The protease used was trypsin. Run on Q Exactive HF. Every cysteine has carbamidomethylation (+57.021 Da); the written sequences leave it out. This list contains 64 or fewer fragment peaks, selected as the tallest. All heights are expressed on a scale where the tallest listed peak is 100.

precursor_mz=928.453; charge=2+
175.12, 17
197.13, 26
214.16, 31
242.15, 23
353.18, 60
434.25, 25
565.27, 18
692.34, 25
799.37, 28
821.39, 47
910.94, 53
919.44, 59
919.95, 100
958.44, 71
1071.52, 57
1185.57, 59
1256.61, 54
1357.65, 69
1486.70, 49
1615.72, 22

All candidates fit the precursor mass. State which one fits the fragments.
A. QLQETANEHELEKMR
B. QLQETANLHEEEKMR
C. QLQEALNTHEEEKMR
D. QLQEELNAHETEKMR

B.

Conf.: 99%
Interpreted peaks:
175.12: y1
434.25: y3
692.34: y5
821.39: y6
958.44: y7
1071.52: y8
1185.57: y9
1256.61: y10
1357.65: y11
1486.70: y12
242.15: b2
799.37: y13-NH3 2+
353.18: b3-NH3
214.16: a2
919.44: p-H2O 2+
919.95: p-H2O 2+ iso1